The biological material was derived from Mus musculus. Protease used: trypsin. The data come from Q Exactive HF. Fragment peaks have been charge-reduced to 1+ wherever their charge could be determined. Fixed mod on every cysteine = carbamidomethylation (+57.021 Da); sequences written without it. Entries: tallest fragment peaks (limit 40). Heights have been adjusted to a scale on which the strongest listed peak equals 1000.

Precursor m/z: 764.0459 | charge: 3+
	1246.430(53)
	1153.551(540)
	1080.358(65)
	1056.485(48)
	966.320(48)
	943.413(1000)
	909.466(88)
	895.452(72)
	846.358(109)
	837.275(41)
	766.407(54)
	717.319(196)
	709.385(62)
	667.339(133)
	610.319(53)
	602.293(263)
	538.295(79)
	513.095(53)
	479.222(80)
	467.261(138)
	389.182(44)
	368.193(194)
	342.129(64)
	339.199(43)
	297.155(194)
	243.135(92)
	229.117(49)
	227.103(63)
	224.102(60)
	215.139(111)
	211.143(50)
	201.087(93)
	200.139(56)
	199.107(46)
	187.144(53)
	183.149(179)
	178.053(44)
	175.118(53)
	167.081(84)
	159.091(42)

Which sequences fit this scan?
1. IEPAQAVAEVEPLPEDYYTR: 99%

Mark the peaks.
175.118 y1
183.149 internal PL-CO
199.107 internal EP-CO
201.087 internal AE
211.143 internal PL
215.139 a2
227.103 internal EP
229.117 internal EV
243.135 b2
297.155 internal PAQ
342.129 internal PED
368.193 internal PAQA
467.261 internal PAQAV
538.295 internal PAQAVA
602.293 y4
610.319 b6
709.385 b7
717.319 y5
846.358 y6
909.466 b9
943.413 y7
1153.551 y9